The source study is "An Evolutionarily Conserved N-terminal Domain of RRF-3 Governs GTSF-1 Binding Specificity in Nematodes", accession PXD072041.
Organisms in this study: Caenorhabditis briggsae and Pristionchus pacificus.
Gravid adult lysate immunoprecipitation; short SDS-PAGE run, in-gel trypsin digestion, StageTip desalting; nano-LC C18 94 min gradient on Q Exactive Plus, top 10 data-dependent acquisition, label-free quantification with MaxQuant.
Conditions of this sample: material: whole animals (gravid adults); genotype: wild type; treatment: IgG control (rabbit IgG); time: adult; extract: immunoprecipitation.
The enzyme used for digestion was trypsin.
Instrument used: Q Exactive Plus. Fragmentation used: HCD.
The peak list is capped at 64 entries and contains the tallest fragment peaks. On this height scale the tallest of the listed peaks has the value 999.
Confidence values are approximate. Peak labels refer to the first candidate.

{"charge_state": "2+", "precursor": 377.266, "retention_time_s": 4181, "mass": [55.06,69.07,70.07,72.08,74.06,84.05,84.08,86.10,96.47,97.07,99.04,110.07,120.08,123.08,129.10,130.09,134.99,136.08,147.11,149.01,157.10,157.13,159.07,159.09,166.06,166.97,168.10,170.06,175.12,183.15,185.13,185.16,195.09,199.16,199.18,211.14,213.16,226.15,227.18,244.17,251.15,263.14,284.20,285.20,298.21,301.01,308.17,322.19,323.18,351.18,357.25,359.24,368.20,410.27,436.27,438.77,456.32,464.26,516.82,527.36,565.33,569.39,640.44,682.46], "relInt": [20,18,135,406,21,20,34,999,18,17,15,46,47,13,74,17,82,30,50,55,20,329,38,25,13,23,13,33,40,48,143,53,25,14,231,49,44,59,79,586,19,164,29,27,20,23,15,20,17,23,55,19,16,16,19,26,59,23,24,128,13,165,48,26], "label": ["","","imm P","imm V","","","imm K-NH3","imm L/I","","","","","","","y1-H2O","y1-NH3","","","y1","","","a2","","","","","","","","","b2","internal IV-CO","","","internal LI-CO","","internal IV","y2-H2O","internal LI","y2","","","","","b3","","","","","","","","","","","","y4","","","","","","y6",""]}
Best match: LALIVPK
Conf.: toss-up
Runners-up: -
Observed mass: 752.517 Da